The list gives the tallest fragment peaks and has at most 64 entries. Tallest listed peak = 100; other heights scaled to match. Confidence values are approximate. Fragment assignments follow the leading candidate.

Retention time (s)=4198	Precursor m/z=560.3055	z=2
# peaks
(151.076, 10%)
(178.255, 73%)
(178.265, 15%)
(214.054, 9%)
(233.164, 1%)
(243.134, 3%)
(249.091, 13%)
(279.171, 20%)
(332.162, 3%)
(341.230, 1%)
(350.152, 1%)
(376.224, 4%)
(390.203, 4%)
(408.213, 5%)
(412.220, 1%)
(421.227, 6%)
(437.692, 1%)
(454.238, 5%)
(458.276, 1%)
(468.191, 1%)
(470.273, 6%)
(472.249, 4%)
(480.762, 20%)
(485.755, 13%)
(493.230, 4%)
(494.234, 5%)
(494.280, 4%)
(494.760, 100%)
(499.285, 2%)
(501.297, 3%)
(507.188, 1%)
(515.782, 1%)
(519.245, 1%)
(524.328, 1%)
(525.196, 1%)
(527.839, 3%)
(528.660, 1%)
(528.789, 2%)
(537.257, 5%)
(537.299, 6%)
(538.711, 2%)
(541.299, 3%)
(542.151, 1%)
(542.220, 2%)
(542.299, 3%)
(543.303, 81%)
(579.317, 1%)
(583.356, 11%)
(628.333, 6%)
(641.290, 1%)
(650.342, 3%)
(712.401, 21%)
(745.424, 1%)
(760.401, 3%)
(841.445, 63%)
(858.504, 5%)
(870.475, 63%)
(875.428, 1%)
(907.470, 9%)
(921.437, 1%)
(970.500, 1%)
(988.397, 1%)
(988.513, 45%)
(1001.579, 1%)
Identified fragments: 243.13: internal-EL; 279.17: y2; 341.23: b3; 390.20: y3-H2O; 408.21: y3; 412.22: b7-H2O++; 421.23: b7++; 470.27: b4; 485.76: b8-H2O++; 494.76: b8++; 519.25: y4-H2O; 537.26: y4; 583.36: b5; 650.34: y5; 712.40: b6; 841.45: b7; 970.50: b8-H2O; 988.51: b8
Proposed peptide: RLAELEEFI (99%)
Modified residues: none | Chemical formula: C51H82N12O16 | Calculated monoisotopic mass: 1118.5972 Da | Precursor error: -0.6 ppm | Cleavages seen: 6 of 8 | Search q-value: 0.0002 | Order not shown by the fragments: R1-A3

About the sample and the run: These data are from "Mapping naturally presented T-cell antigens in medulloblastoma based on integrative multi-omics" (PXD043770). Taxon: Homo sapiens. Experimental condition: material: brain tumor tissue; clinical group: medulloblastoma; extract: HLA class I immunoprecipitation (W6/32). Was there a digestion step? No, the peptides were measured without protease treatment. Recorded with CID fragmentation (instrument: Orbitrap Fusion Lumos).